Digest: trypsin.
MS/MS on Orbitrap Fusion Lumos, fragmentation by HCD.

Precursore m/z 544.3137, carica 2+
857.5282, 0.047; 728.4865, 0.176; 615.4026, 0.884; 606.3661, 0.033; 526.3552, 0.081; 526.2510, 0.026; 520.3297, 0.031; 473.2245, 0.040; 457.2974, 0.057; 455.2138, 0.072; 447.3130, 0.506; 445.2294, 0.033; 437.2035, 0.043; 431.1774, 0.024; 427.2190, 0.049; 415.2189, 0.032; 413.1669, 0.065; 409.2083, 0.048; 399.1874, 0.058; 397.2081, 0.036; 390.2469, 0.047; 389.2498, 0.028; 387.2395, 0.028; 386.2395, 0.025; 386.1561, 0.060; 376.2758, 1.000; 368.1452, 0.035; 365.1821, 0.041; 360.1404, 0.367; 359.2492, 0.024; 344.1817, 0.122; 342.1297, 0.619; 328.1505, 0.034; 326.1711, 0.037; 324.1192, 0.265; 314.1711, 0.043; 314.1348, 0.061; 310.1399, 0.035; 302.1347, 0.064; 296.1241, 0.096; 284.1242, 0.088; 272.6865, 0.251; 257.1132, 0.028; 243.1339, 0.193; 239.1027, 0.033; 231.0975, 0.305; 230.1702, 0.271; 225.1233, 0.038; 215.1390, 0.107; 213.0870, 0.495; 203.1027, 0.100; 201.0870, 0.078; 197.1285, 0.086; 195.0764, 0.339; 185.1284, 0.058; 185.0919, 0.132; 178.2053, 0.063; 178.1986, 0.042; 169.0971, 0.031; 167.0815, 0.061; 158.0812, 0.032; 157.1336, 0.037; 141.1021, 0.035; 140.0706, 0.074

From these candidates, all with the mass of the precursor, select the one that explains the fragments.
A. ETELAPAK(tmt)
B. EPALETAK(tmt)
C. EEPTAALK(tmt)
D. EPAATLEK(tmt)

A

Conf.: confident, 98%
Fragment assignments: internal AP-CO 141.10, internal LA-CO 157.13, internal AP 169.10, internal LA 185.13, a2 203.10, b2-H2O 213.09, internal EL-CO 215.14, internal EL-H2O 225.12, whole tag 230.17, b2 231.10, internal EL 243.13, internal ELA 314.17, internal TEL-H2O 326.17, b3-H2O 342.13, internal TEL 344.18, y1-NH3 359.25, b3 360.14, y1 376.28, internal TELA 415.22, a4 445.23, y2 447.31, b4-H2O 455.21, b4 473.22, b5-H2O 526.25, y3-H2O 526.36, y4 615.40, y5 728.49, y6 857.53